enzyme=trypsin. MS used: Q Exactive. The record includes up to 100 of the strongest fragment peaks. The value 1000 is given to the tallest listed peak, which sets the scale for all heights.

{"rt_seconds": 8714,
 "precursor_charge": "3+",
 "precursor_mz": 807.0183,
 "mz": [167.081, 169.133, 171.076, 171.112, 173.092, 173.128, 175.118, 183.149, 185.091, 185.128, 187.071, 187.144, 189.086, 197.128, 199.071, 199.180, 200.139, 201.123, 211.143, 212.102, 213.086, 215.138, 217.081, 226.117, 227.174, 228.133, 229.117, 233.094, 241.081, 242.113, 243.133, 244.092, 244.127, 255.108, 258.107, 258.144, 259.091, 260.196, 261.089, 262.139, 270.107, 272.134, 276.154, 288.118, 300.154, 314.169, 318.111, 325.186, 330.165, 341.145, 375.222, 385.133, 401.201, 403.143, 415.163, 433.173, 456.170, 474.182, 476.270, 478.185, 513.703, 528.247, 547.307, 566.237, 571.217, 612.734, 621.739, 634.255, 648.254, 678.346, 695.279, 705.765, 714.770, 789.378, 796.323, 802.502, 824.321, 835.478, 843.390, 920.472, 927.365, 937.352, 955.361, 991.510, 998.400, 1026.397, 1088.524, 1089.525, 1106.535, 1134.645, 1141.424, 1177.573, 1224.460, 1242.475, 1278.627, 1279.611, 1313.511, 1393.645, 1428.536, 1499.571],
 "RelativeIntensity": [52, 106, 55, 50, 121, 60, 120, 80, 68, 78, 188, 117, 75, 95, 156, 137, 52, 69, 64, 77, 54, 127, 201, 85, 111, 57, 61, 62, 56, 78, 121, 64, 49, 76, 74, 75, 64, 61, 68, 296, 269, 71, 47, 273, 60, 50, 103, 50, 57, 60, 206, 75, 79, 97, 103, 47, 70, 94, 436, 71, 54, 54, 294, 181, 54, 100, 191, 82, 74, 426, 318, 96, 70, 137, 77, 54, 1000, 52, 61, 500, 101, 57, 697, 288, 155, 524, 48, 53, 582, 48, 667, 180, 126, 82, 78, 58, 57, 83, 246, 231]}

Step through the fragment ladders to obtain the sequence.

The precursor at m/z 807.0183, charge 3+, has a neutral mass of 2418.033 Da.

y series, C-terminal end first, starting from the mass of water plus a proton (19.018):
y2 262.139: +243.121 = a gap that fits D + K, or R + S (order open)
y3 375.222: +113.083 = L/I
y4 476.270: +101.048 = T
y5 547.307: +71.037 = A
y6 678.346: +131.039 = M
y8 920.472: +242.126 = a gap that fits E + L/I, or K + N (order open)
y9 991.510: +71.038 = A
y10 1106.535: +115.025 = D
y11 1177.573: +71.038 = A
y12 1278.627: +101.054 = T
y13 1393.645: +115.018 = D
Delta (MH+ - last y): 1025.40 = an open gap

b series (read from the N-terminus; start 1.007, a proton):
b2 272.134: +271.127 = a gap that fits D + R (order open)
b4 566.237: +294.103 = a gap that fits F + M(+15.99), or M + Y (order open)
b5 695.279: +129.042 = E
b6 824.321: +129.042 = E
b7 955.361: +131.040 = M
b8 1026.397: +71.036 = A
b9 1141.424: +115.027 = D
b10 1242.475: +101.051 = T
b11 1313.511: +71.036 = A
b12 1428.536: +115.025 = D
b13 1499.571: +71.035 = A

So far the sequence reads [271.127][294.103]EEMADTADA[242.126]MATL[243.121], with masses in place of the unread parts. Each L may be isoleucine.

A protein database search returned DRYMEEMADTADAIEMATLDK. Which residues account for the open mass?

DR accounts for the 271.127 gap (calc. 271.128).
YM accounts for the 294.103 gap (calc. 294.104).
IE accounts for the 242.126 gap (calc. 242.127).
DK accounts for the 243.121 gap (calc. 243.122).
Its calculated mass is 2418.039 Da, and the precursor gives 2418.033.

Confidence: firm, 99%
Annotation:
262.139: y2 +DK
375.222: y3 +L
476.270: y4 +T
547.307: y5 +A
678.346: y6 +M
920.472: y8 +IE
991.510: y9 +A
1106.535: y10 +D
1177.573: y11 +A
1278.627: y12 +T
1393.645: y13 +D
272.134: b2 +DR
566.237: b4 +YM
695.279: b5 +E
824.321: b6 +E
955.361: b7 +M
478.185: b7^2
1026.397: b8 +A
513.703: b8^2
1141.424: b9 +D
571.217: b9^2
1242.475: b10 +T
621.739: b10^2
1313.511: b11 +A
1428.536: b12 +D
714.770: b12^2
1499.571: b13 +A
244.127: y2-H2O
789.378: y7-H2O
1088.524: y10-H2O
255.108: b2-NH3
937.352: b7-H2O
1224.460: b10-H2O
612.734: b10-H2O^2
648.254: b11-H2O^2
705.765: b12-H2O^2
796.323: a6
927.365: a7
998.400: a8
173.092: internal-TA
185.128: internal-AI
187.071: internal-AD
187.144: internal-TL-CO
189.086: internal-DT-CO
197.128: internal-TL-H2O
199.071: internal-DT-H2O
201.123: internal-LD-CO
215.138: internal-TL
217.081: internal-DT
229.117: internal-LD
233.094: internal-ME-CO
241.081: internal-EE-H2O
243.133: internal-IE
258.107: internal-ADA
259.091: internal-EE
261.089: internal-ME
270.107: internal-ADT-H2O
288.118: internal-ADT
300.154: internal-DAI
314.169: internal-AIE
318.111: internal-MAD
330.165: internal-TLD
401.201: internal-ATLD
403.143: internal-DTAD
433.173: internal-EMAT
1089.525: y10-H2O M+1